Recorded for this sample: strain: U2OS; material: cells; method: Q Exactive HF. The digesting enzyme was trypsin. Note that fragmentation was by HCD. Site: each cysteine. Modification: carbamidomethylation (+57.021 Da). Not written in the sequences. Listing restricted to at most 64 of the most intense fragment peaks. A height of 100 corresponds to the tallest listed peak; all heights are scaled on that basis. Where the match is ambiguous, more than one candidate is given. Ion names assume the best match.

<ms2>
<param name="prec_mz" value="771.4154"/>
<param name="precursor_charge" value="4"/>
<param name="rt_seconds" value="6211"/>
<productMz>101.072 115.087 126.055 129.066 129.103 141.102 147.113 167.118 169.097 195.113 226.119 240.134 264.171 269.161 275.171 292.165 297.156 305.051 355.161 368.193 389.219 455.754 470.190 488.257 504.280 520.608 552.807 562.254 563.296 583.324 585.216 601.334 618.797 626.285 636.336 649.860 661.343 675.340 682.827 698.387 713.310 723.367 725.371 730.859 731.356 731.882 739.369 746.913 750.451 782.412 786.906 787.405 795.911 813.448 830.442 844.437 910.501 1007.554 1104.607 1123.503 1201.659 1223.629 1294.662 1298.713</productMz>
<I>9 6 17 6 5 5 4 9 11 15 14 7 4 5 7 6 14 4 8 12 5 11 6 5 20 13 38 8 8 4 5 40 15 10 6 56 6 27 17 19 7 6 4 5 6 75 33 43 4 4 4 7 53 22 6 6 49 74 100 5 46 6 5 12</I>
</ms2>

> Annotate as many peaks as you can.
y1 147.11; y3 275.17; y9 813.45; y10 910.50; y10²⁺ 455.75; y11 1007.55; y11²⁺ 504.28; y12 1104.61; y12²⁺ 552.81; y13 1201.66; y13²⁺ 601.33; y14 1298.71; y14²⁺ 649.86; y15²⁺ 698.39; y16²⁺ 746.91; b2 129.07; b3 226.12; b4 297.16; b5 368.19; b12 1123.50; b12²⁺ 562.25; b13²⁺ 626.29; b14²⁺ 682.83; b15²⁺ 739.37; b16²⁺ 795.91; b17²⁺ 844.44; y1-H2O 129.10; b15-NH3²⁺ 730.86; b16-H2O²⁺ 786.91; b16-NH3²⁺ 787.41; a2 101.07; a4 269.16; internal AP-CO 141.10; internal PP-CO 167.12; internal AP 169.10; internal PP 195.11; internal APA 240.13; internal PPP 292.17; internal PAAD 355.16; internal PPPP 389.22; internal PAADD 470.19; internal PPPPPP 583.32; internal PAADDD 585.22; b15-NH3²⁺ iso1 731.36

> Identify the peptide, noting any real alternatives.
GAPAADDDKGPQQLLLPPPPPPPPAAALDGAK [99%]